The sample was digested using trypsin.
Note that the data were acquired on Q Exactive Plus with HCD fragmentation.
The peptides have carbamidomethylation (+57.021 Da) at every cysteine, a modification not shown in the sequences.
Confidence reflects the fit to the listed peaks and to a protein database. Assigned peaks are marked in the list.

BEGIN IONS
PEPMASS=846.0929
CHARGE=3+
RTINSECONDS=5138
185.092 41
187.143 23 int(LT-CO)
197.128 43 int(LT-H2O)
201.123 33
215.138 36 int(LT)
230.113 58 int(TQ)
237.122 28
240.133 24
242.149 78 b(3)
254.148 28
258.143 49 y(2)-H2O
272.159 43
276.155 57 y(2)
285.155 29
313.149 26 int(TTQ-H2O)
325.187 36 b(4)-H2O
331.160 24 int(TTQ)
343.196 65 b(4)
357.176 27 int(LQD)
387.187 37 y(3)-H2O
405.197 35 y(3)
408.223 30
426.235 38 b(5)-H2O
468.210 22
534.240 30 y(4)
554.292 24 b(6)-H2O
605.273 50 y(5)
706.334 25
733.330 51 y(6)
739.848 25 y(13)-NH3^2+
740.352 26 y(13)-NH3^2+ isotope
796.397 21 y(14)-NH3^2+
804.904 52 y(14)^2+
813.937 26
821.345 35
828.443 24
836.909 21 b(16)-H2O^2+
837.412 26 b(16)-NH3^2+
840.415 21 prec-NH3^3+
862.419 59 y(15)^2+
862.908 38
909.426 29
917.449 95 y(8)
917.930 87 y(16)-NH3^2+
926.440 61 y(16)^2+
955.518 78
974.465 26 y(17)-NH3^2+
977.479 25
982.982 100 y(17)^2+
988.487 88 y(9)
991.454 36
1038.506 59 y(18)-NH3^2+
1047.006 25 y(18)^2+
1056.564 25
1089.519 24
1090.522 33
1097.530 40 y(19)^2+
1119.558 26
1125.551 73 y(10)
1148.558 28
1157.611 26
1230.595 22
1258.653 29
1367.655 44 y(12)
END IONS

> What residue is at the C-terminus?
K (lysine).

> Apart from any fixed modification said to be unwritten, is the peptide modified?
No, none to report.

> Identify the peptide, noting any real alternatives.
AGLTTQLQDLQNQHAALQAEEEK
Certainty: 0.99
Further peaks fit a co-eluting peptide: SAIYTTTPEQLEIAR [z=2] - b(3) 272.159, y(8) 955.518, y(9) 1056.564, y(10) 1157.611, y(11) 1258.653